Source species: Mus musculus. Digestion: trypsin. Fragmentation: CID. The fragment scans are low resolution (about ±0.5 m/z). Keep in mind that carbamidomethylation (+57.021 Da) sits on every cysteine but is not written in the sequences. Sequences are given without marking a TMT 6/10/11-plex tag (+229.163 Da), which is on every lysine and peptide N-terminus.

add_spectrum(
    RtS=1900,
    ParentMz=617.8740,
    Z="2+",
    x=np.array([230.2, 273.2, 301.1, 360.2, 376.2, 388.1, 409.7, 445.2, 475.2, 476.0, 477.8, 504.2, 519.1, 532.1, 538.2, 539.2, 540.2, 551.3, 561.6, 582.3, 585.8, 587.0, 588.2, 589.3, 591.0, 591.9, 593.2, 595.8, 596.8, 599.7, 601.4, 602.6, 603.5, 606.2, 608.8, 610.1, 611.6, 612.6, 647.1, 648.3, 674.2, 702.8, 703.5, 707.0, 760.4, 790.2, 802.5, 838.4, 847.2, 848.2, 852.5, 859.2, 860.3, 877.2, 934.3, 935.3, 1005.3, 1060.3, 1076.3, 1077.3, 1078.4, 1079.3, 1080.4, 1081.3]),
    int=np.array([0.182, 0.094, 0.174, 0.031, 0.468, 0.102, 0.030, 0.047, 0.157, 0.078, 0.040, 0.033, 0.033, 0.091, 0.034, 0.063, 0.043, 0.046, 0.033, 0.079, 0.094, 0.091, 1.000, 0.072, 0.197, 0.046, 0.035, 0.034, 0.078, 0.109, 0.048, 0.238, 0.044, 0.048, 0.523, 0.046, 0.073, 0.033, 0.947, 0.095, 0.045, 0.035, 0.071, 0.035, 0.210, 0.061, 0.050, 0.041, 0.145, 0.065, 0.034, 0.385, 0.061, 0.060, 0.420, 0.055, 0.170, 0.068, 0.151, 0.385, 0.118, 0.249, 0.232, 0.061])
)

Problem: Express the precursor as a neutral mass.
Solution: Subtract 1.00728 from the m/z and multiply the result by 2: 1233.733 Da.

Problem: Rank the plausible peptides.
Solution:
1. ASGSDIVK: 99%

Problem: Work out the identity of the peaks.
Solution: a1 273.2; b1 301.1; a2 360.2; y1 376.2; b2 388.1; b3 445.2; y2 475.2; b4 532.1; y3 588.2; y3 isotope 589.3; prec-18^2 608.8; b5 647.1; b5 isotope 648.3; b6 760.4; y5 790.2; y6 847.2; y6 isotope 848.2; b7 859.2; b7 isotope 860.3; y7 934.3; y7 isotope 935.3

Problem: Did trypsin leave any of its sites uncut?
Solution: No missed sites.

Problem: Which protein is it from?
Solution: Erythroid differentiation-related factor 1 (Edrf1, Q6GQV7), residues 426 to 433.

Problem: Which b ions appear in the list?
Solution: b1, b2, b3, b4, b5, b6 and b7.

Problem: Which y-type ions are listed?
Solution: y1, y2, y3, y5, y6 and y7.